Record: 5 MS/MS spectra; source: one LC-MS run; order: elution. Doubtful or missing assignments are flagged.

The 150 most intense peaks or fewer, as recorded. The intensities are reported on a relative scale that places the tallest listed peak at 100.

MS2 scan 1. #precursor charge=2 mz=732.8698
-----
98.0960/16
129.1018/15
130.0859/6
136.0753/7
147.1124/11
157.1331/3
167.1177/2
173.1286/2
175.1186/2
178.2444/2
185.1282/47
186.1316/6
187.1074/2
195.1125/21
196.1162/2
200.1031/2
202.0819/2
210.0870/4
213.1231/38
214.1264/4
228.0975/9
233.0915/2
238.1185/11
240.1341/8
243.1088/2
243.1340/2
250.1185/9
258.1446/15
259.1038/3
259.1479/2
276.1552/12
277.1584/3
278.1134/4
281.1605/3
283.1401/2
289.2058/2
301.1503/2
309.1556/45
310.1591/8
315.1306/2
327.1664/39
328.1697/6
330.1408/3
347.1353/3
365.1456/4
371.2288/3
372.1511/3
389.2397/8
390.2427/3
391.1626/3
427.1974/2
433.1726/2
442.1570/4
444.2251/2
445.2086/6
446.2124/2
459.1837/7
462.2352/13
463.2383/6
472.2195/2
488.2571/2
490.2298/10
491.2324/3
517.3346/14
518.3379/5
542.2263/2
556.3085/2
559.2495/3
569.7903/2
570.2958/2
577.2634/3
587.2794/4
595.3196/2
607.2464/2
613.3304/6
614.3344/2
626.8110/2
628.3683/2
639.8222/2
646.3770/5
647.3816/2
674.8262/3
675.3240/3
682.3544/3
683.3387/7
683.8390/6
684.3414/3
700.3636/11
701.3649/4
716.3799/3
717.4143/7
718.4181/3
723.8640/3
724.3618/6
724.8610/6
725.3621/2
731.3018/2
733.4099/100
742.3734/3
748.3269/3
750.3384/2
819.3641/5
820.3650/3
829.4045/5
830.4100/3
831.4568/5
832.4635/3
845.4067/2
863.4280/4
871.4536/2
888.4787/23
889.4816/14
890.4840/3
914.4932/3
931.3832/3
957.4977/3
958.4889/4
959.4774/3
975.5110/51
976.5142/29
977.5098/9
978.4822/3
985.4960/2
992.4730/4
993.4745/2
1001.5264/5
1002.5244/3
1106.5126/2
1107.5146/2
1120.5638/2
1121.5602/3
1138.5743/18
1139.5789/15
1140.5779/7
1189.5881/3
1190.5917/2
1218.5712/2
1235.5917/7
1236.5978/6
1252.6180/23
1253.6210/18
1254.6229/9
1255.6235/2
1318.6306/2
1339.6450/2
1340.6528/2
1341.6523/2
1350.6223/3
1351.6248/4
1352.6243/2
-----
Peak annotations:
y1	147.1124
y2	276.1552
y3	389.2397
y4	517.3346
y5	646.3770
y6	717.4143
y7	831.4568
y8	888.4787
y9	975.5110
y9^2	488.2571
y10	1138.5743
y10^2	569.7903
y11	1252.6180
y11^2	626.8110
y12	1339.6450
b2	213.1231
b3	327.1664
b4	490.2298
b5	577.2634
b7	748.3269
b8	819.3641
b11	1189.5881
b12	1318.6306
y1-H2O	129.1018
y1-NH3	130.0859
y2-H2O	258.1446
y3-H2O	371.2288
y5-H2O	628.3683
y8-NH3	871.4536
y9-H2O	957.4977
y9-NH3	958.4889
y10-H2O	1120.5638
y11-NH3	1235.5917
b2-H2O	195.1125
b3-H2O	309.1556
b4-H2O	472.2195
b5-H2O	559.2495
b9-NH3	931.3832
a1	98.0960
a2	185.1282
a4	462.2352
p-H2O^2	723.8640
p-NH3^2	724.3618
internal-SN	202.0819
internal-GNA	243.1088
internal-IE	243.1340
internal-NY-CO	250.1185
internal-SGN	259.1038
internal-NY	278.1134
internal-NAE	315.1306
internal-SGNA	330.1408
internal-SNY-H2O	347.1353
internal-SNY	365.1456
internal-GNAE	372.1511
Y immonium	136.0753
a2 M+1	186.1316
b2-H2O M+1	196.1162
b2 M+1	214.1264
y2-H2O M+1	259.1479
y2 M+1	277.1584
b3-H2O M+1	310.1591
b3 M+1	328.1697
y3 M+1	390.2427
a4 M+1	463.2383
b4 M+1	491.2324
y4 M+1	518.3379
y10^2 M+1	570.2958
y5 M+1	647.3816
y6 M+1	718.4181
p-NH3^2 M+1	724.8610
p-NH3^2 M+2	725.3621
b8 M+1	820.3650
y7 M+1	832.4635
y8 M+1	889.4816
y8 M+2	890.4840
y9 M+1	976.5142
y9 M+2	977.5098
y10-H2O M+1	1121.5602
y10 M+1	1139.5789
y10 M+2	1140.5779
b11 M+1	1190.5917
y11-NH3 M+1	1236.5978
y11 M+1	1253.6210
y11 M+2	1254.6229
y11 M+3	1255.6235
y12 M+1	1340.6528
y12 M+2	1341.6523
Sequences that fit:
  [+26.0157]-VSNYSGNAEKIEK, fairly confident

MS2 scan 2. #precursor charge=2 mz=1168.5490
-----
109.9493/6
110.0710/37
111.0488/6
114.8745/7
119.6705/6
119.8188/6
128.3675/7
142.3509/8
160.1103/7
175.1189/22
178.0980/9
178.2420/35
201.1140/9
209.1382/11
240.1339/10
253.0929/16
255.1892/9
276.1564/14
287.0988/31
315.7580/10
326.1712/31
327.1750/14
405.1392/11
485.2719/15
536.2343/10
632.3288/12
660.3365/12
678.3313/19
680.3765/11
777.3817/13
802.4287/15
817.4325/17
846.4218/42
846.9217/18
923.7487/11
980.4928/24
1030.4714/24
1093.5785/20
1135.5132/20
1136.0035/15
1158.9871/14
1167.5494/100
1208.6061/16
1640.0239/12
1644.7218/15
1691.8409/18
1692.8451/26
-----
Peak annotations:
y1	175.1189
y6	680.3765
y7	817.4325
y8	980.4928
y9	1093.5785
y10	1208.6061
y14	1691.8409
y14^2	846.4218
b3	287.0988
y11-NH3^2	660.3365
H immonium	110.0710
y14^2 M+1	846.9217
y14 M+1	1692.8451
Sequences that fit:
  DGNIDEPEEKDLYHTGIYAR with an M+1 precursor, fairly confident

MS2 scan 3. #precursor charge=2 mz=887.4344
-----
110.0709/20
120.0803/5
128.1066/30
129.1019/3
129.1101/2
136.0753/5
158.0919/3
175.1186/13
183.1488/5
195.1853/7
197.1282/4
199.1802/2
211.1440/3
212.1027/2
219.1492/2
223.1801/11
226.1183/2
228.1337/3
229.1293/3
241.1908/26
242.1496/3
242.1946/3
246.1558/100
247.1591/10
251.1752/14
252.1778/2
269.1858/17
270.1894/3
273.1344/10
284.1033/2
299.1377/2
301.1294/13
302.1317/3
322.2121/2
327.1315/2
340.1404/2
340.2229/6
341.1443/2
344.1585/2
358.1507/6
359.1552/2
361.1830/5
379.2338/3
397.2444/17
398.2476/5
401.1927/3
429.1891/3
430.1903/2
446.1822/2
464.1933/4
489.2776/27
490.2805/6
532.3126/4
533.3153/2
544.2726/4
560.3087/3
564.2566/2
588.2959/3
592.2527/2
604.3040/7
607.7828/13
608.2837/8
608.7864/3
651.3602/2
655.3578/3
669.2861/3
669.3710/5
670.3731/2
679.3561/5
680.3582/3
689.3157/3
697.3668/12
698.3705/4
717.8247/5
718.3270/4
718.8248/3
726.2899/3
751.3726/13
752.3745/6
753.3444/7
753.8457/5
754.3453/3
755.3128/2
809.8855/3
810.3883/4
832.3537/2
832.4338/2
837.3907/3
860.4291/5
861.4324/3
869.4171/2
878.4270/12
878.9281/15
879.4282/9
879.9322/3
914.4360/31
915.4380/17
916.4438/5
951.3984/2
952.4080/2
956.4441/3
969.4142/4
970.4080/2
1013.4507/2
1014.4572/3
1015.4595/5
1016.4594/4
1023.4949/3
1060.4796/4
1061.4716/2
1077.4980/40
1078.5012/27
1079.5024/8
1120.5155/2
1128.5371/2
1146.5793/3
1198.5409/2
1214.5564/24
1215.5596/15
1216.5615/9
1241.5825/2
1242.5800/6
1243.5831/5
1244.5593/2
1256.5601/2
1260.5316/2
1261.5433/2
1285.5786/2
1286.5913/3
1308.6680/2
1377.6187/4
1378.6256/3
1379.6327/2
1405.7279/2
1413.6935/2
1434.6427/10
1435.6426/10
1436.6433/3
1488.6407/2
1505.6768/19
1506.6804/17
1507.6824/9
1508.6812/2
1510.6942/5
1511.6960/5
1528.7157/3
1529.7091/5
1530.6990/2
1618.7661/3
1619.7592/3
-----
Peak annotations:
y1	175.1186
y2	246.1558
y3	361.1830
y4	489.2776
y5	604.3040
y6	751.3726
y7	914.4360
y8	1077.4980
y9	1214.5564
y9^2	607.7828
y10	1377.6187
y10^2	689.3157
y11	1434.6427
y11^2	717.8247
y12	1505.6768
y12^2	753.3444
y13	1618.7661
y13^2	809.8855
b2	269.1858
b3	340.2229
b4	397.2444
b5	560.3087
b6	697.3668
b7	860.4291
b8	1023.4949
b10	1285.5786
b11	1413.6935
b12	1528.7157
y1-NH3	158.0919
y2-NH3	229.1293
y3-NH3	344.1585
y8-NH3	1060.4796
y12-NH3	1488.6407
b2-H2O	251.1752
b3-H2O	322.2121
b4-H2O	379.2338
b6-H2O	679.3561
b12-H2O	1510.6942
a1	128.1066
a2	241.1908
a5	532.3126
a6	669.3710
a7	832.4338
p-H2O^2	878.4270
internal-LAG	242.1496
internal-YH-CO	273.1344
internal-YY-CO	299.1377
internal-YH	301.1294
internal-YY	327.1315
internal-GYH	358.1507
internal-DKD	359.1552
internal-AGYH	429.1891
internal-DKDA	430.1903
internal-YHY	464.1933
H immonium	110.0709
F immonium	120.0803
Y immonium	136.0753
a1 M+1	129.1101
a2 M+1	242.1946
y2 M+1	247.1591
b2-H2O M+1	252.1778
b2 M+1	270.1894
internal-YH M+1	302.1317
b4 M+1	398.2476
y4 M+1	490.2805
a5 M+1	533.3153
y9^2 M+1	608.2837
y9^2 M+2	608.7864
a6 M+1	670.3731
b6-H2O M+1	680.3582
b6 M+1	698.3705
y11^2 M+1	718.3270
y11^2 M+2	718.8248
y6 M+1	752.3745
y12^2 M+1	753.8457
y12^2 M+2	754.3453
y13^2 M+1	810.3883
b7 M+1	861.4324
p-H2O^2 M+1	878.9281
p-H2O^2 M+2	879.4282
p-H2O^2 M+3	879.9322
y7 M+1	915.4380
y7 M+2	916.4438
y8 M+1	1078.5012
y8 M+2	1079.5024
y9 M+1	1215.5596
y9 M+2	1216.5615
b10 M+1	1286.5913
y10 M+1	1378.6256
y10 M+2	1379.6327
y11 M+1	1435.6426
y11 M+2	1436.6433
y12 M+1	1506.6804
y12 M+2	1507.6824
y12 M+3	1508.6812
b12-H2O M+1	1511.6960
b12 M+1	1529.7091
y13 M+1	1619.7592
Sequences that fit:
  [+42.0106]-LLAGYHYYFDKDAR, fairly confident

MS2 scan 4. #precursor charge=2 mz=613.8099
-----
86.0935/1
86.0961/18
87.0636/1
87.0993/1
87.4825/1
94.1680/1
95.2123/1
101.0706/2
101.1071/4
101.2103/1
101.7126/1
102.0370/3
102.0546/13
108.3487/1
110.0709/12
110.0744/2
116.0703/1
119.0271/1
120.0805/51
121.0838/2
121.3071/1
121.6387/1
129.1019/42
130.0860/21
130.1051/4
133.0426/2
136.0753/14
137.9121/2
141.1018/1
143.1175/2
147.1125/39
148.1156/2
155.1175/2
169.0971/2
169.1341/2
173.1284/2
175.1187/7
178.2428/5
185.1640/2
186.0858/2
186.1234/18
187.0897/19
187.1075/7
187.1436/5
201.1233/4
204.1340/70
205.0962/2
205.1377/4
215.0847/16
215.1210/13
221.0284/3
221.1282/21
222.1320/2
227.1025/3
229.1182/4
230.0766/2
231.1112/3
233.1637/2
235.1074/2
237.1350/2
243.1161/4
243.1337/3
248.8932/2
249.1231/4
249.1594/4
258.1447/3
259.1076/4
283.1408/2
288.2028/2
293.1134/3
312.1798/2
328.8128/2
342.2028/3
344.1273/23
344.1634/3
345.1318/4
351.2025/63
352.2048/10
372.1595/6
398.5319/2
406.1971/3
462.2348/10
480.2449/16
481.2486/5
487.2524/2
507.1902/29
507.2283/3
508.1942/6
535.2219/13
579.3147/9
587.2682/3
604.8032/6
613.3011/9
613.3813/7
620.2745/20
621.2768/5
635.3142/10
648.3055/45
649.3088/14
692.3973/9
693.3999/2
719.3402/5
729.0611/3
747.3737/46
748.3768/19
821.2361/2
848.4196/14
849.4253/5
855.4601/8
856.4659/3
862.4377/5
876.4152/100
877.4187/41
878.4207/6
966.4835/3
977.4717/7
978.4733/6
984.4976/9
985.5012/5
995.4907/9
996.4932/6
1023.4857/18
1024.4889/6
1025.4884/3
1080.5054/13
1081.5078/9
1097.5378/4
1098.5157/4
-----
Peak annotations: nothing assigned
Sequences that fit: unidentified

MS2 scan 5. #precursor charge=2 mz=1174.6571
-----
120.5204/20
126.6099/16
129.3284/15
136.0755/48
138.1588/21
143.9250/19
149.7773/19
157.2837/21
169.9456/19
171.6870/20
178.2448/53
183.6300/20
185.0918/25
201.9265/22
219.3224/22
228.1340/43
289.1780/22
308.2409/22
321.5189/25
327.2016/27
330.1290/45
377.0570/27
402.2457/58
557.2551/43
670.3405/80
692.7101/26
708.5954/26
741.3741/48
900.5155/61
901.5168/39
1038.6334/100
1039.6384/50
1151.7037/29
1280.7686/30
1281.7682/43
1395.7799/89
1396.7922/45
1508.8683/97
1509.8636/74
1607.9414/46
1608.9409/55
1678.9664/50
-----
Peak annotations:
y3	402.2457
y9	1038.6334
y10	1151.7037
y11	1280.7686
y12	1395.7799
y13	1508.8683
y14	1607.9414
y15	1678.9664
b3	330.1290
b5	557.2551
b6	670.3405
b7	741.3741
internal-LN	228.1340
y9 M+1	1039.6384
y11 M+1	1281.7682
y12 M+1	1396.7922
y13 M+1	1509.8636
y14 M+1	1608.9409
Sequences that fit:
  [+42.0106]-SEALNLAVIDELPLVVIDVQR, fairly confident

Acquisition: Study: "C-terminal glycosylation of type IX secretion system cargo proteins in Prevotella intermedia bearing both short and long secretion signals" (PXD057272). Source organism: Prevotella intermedia ATCC 25611 = DSM 20706. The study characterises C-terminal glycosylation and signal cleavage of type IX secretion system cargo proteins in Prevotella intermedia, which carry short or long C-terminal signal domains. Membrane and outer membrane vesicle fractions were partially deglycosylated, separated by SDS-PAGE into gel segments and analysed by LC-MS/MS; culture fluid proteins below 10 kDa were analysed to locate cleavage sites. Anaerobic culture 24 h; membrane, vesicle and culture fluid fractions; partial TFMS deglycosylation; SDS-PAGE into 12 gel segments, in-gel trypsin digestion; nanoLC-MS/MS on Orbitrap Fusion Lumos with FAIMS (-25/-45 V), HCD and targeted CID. Sample details: strain: ATCC 25611; medium: brain-heart infusion and tryptic soy broth with hemin, vitamin K and cysteine; time: 24 h growth. The proteins had been digested by trypsin. Spectra from Orbitrap Fusion Lumos.